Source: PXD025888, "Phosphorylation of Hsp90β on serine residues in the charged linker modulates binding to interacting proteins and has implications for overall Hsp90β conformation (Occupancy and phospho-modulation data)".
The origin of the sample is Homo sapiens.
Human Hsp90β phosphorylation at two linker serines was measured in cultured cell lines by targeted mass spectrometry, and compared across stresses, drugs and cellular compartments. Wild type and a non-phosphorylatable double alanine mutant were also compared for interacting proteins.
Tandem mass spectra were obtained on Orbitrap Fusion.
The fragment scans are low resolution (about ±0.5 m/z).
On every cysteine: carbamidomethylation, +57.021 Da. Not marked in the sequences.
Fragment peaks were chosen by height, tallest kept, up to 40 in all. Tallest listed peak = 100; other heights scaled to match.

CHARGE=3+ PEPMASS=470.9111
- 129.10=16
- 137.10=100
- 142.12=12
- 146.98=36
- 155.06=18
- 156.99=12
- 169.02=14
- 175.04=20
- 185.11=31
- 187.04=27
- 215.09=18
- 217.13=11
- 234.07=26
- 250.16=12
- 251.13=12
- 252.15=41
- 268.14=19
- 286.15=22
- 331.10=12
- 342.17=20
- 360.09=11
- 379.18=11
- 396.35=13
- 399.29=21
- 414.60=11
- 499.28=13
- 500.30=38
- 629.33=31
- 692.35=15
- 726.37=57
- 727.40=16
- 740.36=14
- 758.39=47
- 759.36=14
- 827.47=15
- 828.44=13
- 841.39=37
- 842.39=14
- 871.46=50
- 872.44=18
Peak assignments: a2 at 146.98; b2-H2O at 156.99; b2 at 175.04; y1 at 185.11; y2-H2O at 268.14; y2 at 286.15; y3 at 399.29; y4 at 500.30; y5 at 629.33; y6-H2O at 740.36; y6 at 758.39; y6 M+1 at 759.36; y7 at 871.46; y7 M+1 at 872.44
Putative peptide: SSDNK[+8.0142]LEETLTR[+10.0083]
Conf.: near certain, 99%
Molecular formula: C44[13C]12H97N11[15N]6O24 | Error: -0.2 ppm | Matched intensity: 40% | Cleavages seen: 8 of 11 | Protein match: ATP-dependent RNA helicase DDX50 (DDX50, Q9BQ39) | Order not fixed by the main ion series: D3-K5